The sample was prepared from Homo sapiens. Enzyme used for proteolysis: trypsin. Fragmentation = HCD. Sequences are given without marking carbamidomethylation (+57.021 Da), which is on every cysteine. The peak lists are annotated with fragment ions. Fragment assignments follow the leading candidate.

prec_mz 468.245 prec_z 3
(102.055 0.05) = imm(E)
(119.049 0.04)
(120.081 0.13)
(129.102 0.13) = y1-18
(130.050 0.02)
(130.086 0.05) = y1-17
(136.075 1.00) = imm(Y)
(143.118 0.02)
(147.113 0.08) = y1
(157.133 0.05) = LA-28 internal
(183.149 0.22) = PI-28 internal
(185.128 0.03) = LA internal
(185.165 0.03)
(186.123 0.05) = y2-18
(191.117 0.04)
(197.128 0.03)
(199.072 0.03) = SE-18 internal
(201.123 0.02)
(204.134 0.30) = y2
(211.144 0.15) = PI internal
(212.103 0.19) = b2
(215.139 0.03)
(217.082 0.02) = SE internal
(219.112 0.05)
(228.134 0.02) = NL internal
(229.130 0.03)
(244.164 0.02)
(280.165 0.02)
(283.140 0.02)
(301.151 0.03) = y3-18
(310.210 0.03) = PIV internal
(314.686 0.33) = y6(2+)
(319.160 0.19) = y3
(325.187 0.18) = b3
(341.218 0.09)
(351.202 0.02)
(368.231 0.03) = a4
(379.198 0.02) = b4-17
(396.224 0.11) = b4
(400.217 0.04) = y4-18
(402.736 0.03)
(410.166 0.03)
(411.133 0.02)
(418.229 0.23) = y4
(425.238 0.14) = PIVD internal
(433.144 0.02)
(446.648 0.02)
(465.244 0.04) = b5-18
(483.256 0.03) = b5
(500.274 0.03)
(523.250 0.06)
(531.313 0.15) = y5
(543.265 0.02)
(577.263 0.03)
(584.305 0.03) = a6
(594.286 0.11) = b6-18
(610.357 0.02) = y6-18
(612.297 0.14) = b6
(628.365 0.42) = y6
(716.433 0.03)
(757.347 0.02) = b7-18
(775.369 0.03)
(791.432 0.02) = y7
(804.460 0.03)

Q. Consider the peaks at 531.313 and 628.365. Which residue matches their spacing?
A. Subtraction gives 97.052, which matches the residue mass of proline (P) (97.053).

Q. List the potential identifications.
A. PNLASEYPIVDGK [99%]

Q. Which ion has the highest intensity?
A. The ion imm(Y) gives the peak at m/z 136.075; it corresponds to the immonium ion of tyrosine.

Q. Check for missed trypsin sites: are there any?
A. None were missed.

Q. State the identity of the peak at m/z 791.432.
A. m/z 791.432 = y7; the last 7 residues (YPIVDGK), charge 1+.